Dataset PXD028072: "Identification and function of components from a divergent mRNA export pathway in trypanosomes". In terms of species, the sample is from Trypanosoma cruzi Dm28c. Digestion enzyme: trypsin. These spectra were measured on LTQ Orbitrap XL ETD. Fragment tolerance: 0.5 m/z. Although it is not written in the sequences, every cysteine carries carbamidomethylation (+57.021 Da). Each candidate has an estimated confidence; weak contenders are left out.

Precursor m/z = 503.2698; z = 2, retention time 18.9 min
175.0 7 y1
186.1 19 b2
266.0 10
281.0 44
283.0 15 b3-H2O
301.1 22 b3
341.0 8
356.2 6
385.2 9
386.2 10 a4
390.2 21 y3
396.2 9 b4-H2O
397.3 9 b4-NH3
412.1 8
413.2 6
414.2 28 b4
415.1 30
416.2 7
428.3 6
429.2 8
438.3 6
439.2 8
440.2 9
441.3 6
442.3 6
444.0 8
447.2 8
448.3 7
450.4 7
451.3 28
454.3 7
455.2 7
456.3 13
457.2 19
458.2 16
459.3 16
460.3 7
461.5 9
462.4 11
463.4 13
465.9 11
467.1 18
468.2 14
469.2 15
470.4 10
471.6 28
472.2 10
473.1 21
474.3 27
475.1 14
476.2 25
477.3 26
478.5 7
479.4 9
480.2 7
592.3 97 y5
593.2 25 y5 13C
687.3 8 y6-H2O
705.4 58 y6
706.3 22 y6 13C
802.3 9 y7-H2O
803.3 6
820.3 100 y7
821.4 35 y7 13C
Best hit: GKDLTTSQR
Est. probability: 99%
Modified residues: none; Calculated mass: 1004.5251 Da; Mass error: -0.0 ppm; Matched intensity: 45%; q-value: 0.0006